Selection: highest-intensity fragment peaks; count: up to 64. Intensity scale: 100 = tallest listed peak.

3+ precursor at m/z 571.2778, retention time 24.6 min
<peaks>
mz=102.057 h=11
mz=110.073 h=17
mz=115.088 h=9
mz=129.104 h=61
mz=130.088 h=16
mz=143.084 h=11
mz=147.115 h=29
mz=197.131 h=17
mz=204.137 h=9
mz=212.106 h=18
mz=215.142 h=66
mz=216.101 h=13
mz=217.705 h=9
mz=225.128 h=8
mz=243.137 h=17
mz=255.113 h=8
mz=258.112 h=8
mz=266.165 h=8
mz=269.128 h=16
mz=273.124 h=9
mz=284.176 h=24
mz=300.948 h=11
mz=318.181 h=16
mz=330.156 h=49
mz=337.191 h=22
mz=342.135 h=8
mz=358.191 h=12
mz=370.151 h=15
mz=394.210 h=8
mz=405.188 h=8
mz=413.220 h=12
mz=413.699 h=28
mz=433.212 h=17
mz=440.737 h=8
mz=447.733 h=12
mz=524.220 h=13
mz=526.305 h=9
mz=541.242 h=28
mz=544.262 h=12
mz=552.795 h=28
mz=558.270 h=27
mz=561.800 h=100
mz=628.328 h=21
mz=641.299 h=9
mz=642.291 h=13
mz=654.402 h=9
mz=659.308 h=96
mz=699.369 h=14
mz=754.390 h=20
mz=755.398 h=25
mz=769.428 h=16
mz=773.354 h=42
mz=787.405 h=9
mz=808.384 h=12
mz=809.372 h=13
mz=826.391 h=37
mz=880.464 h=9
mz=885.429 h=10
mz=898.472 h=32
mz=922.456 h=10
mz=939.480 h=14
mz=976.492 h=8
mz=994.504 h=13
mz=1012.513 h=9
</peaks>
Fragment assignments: 147.115 is y1 +K, 204.137 is y2 +G, 318.181 is y3 +N, 433.212 is y4 +D, 659.308 is y6 +PE, 330.156 is y6^2+, 773.354 is y7 +N, 558.270 is b5, 826.391 is b8 +PNG, 413.699 is b8^2+, 939.480 is b9 +L, 129.104 is y1-H2O, 130.088 is y1-NH3, 641.299 is y6-H2O, 541.242 is b5-NH3, 808.384 is b8-H2O, 405.188 is b8-NH3^2+, 922.456 is b9-NH3, 269.128 is PNG internal, 342.135 is PED internal, 102.057 is imm. E
Leading candidate: KSNNNPNGLNPEDNGK (confidence 0.99)
Molecular formula: C68H110N24O28 | Monoisotopic mass: 1710.7921 Da | Matched intensity: 43% | Cleavages seen: 8 of 15 | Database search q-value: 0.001 | Observed mass: 1710.812 Da
Likely co-fragmented peptide: EIEDKIEHK, 2+, precursor 570.80. Ions: 243.137 is b2, 284.176 is y2, 413.220 is y3, 526.305 is y4, 654.402 is y5, 769.428 is y6, 898.472 is y7

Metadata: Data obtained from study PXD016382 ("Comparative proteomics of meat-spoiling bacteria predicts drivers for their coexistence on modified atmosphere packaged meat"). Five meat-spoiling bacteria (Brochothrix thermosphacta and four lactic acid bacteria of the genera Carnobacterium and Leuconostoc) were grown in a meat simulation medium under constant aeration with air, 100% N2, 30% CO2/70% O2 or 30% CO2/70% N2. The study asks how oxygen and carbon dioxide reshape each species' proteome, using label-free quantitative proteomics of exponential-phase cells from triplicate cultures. Sample conditions: material: bacterial cells; medium: meat simulation medium; time: exponential growth phase. Protein cleavage by trypsin. Acquisition details: instrument Q Exactive HF-X, fragmentation HCD.